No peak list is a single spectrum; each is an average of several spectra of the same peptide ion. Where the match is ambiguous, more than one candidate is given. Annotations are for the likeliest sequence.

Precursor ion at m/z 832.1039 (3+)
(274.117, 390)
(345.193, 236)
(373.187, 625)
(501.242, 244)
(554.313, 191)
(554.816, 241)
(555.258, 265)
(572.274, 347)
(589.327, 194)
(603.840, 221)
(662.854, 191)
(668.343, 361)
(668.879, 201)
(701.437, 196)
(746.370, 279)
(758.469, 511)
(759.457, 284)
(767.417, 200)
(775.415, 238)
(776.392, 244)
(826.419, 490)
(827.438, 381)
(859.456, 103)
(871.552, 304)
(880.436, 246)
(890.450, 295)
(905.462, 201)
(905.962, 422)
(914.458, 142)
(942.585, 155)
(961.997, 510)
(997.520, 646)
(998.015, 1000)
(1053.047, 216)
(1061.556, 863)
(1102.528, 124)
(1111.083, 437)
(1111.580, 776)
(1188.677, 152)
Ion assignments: 274.117 = b_2; 345.193 = a_3; 373.187 = b_3; 501.242 = b_4; 555.258 = b_5-NH3; 572.274 = b_5; 589.327 = y_5; 662.854 = y_12++; 668.343 = b_6-NH3; 746.370 = b_14++; 775.415 = y_7; 826.419 = prec-NH3+++; 890.450 = y_8; 905.462 = y_17++; 905.962 = y_17++ isotope; 961.997 = y_18++; 997.520 = y_19++; 998.015 = y_19++ isotope; 1053.047 = y_20-NH3++; 1061.556 = y_20++; 1111.083 = y_21++; 1111.580 = y_21++ isotope
Best candidate: C[Carbamidomethyl]LVQALDAGLEHALLDSVVTVDR
ID confidence: very likely
Share of listed intensity explained: 70%
Bonds covered: 10 of 22
Residues whose order the peaks leave open: C1-L2, D7-E11, H12-L14, S17-V18, V19-R23

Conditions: The analysed material came from Zea mays. Fragmentation | CID.